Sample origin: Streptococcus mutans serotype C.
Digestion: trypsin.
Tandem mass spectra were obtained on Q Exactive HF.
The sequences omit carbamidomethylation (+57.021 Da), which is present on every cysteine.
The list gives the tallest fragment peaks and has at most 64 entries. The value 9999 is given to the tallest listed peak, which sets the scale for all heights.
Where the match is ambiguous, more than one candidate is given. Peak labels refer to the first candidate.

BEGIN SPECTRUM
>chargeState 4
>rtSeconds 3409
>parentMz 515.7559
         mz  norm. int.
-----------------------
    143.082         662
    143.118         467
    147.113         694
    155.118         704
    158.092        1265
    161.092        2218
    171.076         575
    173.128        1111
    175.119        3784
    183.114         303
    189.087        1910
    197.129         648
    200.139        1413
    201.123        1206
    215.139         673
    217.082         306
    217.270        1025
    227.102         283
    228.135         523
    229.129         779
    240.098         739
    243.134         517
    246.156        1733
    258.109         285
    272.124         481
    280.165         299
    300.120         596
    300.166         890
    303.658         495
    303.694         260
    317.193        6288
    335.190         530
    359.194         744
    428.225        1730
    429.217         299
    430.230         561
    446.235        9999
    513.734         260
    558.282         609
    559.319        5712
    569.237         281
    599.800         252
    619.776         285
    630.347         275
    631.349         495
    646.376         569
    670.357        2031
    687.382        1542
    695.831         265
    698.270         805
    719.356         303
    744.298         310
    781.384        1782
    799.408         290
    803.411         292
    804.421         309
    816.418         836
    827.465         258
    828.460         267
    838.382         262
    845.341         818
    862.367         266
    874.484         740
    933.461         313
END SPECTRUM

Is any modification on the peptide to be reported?
None to report.

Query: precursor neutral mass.
Evaluating 4 × (m/z − 1.00728) gives 2058.994 Da.

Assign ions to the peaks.
175.119  y1 +R
246.156  y2 +A
317.193  y3 +A
446.235  y4 +E
559.319  y5 +L
280.165  y5^2
687.382  y6 +Q
816.418  y7 +E
189.087  b2 +TS
698.270  b6
845.341  b7 +F
158.092  y1-17
229.129  y2-17
300.166  y3-17
428.225  y4-18
670.357  y6-17
335.190  y6-18^2
171.076  b2-18
300.120  b3-18
513.734  b9-18^2
161.092  a2
143.082  int. AA
173.128  int. TV-28
183.114  int. TV-18
200.139  int. KA
201.123  int. TV
215.139  int. LE-28
217.082  int. SE
240.098  int. EQ-18
243.134  int. LE
258.109  int. EQ
272.124  int. EAA

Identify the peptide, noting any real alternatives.
TSEENHFKATVEQLEAAR
P(correct): 0.99

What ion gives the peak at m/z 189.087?
m/z 189.087 = b2; the first 2 residues (TS), charge 1+.